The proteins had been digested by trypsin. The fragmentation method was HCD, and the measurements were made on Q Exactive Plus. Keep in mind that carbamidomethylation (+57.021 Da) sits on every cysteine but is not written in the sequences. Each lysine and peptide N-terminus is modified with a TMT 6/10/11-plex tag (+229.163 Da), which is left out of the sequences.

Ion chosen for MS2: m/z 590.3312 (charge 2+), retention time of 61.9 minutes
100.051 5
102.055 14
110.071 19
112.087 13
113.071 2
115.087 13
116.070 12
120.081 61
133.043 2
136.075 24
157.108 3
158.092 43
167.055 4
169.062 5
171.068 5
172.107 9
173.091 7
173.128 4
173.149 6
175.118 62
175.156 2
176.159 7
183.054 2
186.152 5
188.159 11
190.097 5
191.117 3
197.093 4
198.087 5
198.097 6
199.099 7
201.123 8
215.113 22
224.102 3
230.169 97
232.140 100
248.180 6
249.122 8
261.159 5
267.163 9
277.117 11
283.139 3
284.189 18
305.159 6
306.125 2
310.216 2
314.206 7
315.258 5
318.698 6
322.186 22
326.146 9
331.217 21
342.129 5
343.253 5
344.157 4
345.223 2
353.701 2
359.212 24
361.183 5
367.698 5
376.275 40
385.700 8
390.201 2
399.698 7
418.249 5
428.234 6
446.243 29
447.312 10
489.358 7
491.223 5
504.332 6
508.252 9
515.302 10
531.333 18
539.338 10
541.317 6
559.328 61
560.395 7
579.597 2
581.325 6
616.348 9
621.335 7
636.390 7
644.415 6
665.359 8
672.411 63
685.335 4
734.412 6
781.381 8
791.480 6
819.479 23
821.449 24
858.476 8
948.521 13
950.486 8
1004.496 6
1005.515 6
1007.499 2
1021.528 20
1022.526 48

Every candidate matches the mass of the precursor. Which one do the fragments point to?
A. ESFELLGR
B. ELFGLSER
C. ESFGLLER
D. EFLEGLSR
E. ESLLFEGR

Best fit: E
Matched b and y ion counts: 8 for A, 3 for B, 5 for C, 3 for D and 13 for E.

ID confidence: 0.99
Explained peaks: 102.055 (immonium E); 112.087 (immonium R-NH3); 120.081 (immonium F); 157.108 (y1-H2O); 158.092 (y1-NH3); 173.128 (internal-SL-CO); 175.118 (y1); 201.123 (internal-SL); 215.113 (y2-NH3); 230.169 (tag ion); 232.140 (y2); 249.122 (internal-FE-CO); 261.159 (internal-LF); 277.117 (internal-FE); 314.206 (internal-SLL); 331.217 (a1); 344.157 (y3-NH3); 359.212 (b1); 361.183 (y3); 390.201 (internal-LFE); 418.249 (a2); 428.234 (b2-H2O); 446.243 (b2); 491.223 (y4-NH3); 508.252 (y4); 531.333 (a3); 541.317 (b3-H2O); 559.328 (b3); 581.325 (precursor-H2O++); 621.335 (y5); 644.415 (a4); 672.411 (b4); 734.412 (y6); 791.480 (a5); 819.479 (b5); 821.449 (y7); 948.521 (b6)